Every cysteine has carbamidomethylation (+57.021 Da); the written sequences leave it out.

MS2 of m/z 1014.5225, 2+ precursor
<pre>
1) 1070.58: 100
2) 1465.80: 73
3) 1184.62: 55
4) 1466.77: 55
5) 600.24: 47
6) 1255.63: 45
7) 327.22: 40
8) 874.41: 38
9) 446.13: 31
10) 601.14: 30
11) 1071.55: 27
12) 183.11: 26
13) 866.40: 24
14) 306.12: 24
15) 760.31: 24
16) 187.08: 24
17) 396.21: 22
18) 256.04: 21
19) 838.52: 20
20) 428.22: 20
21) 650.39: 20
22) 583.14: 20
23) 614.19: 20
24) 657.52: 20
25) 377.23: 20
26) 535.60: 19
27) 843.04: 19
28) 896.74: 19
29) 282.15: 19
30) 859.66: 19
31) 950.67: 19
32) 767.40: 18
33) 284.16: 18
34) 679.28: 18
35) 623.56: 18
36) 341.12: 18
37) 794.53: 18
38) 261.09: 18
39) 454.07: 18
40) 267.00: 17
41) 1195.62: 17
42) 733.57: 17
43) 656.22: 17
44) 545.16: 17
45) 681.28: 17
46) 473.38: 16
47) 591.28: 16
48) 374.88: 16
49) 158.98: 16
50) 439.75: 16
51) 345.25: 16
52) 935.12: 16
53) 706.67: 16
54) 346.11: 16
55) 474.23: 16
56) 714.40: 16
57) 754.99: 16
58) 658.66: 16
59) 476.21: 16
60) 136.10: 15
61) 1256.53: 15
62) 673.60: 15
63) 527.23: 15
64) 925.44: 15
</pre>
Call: SVSAFAPIANPVNCPWGLK - very high, 99%
Mods: only the fixed ones
Theoretical neutral mass: 2027.0299 Da
Error: +0.3 ppm
Matched intensity: 40%
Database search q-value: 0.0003
Protein's organism: Solanum lycopersicum
Matched peaks:
- 187.08: b2
- 256.04: b3-H2O
- 327.22: b4-H2O
- 345.25: b4
- 600.24: y5
- 733.57: y13 2+
- 760.31: y6
- 874.41: y7
- 1070.58: y9
- 1071.55: y9 M+1
- 1184.62: y10
- 1255.63: y11
- 1256.53: y11 M+1
- 1465.80: y13
- 1466.77: y13 M+1

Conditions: The sample analysed here came from Solanum lycopersicum. Sample conditions: strain: Micro-Tom; material: fruit plastoglobules. The protein sample was treated with trypsin for digestion. Measurements were performed with Orbitrap Exploris 480 as the instrument. The fragment scans are low resolution (about ±0.5 m/z).